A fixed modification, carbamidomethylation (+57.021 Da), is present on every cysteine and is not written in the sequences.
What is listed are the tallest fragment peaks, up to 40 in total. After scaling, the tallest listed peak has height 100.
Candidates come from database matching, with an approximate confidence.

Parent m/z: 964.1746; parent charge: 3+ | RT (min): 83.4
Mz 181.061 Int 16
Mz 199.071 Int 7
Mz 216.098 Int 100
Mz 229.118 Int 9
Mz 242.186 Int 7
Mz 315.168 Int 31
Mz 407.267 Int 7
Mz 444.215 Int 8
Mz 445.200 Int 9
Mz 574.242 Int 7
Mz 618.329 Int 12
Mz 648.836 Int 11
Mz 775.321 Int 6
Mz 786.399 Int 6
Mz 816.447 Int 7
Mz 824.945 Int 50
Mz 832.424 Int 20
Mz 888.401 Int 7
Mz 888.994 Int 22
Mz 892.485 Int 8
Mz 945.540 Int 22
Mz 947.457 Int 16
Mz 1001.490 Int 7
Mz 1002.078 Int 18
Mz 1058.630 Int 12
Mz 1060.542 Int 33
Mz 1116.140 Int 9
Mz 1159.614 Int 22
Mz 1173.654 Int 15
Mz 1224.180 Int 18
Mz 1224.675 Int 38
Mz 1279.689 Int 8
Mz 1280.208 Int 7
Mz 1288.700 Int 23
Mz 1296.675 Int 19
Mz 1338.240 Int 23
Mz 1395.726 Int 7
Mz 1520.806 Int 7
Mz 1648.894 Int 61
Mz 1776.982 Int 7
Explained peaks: 199.071 -> b2-NH3 | 216.098 -> b2 | 315.168 -> b3 | 444.215 -> b4 | 445.200 -> y4-NH3 | 618.329 -> y5 | 648.836 -> y11^2+ | 775.321 -> b7 | 816.447 -> y15-NH3^2+ | 824.945 -> y15^2+ | 832.424 -> y7 | 888.401 -> b8 | 888.994 -> y16^2+ | 945.540 -> y17^2+ | 947.457 -> y8 | 1001.490 -> b9 | 1002.078 -> y18^2+ | 1058.630 -> y19^2+ | 1060.542 -> y9 | 1116.140 -> y20^2+ | 1159.614 -> y10 | 1173.654 -> y21^2+ | 1224.180 -> y22^2+ | 1224.675 -> b11-H2O | 1279.689 -> y23-H2O^2+ | 1288.700 -> y23^2+ | 1296.675 -> y11 | 1338.240 -> y24^2+ | 1395.726 -> y12 | 1648.894 -> y15 | 1776.982 -> y16
Hits:
  SQVETDDLILKPGVVHVIDVDRGEEK 99%
Modifications: none | Monoisotopic mass: 2889.5084 Da | Bonds covered: 17 of 25 | Species: Homo sapiens | Observed mass: 2889.502 Da

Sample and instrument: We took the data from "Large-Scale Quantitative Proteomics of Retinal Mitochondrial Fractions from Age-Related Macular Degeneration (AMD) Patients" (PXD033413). The biological source of the sample is Homo sapiens. The sample: material: retinal pigment epithelium, organelle-enriched fraction; clinical group: early AMD (Minnesota Grading System stage 2). Protease: trypsin. Source instrument: Orbitrap Fusion Lumos.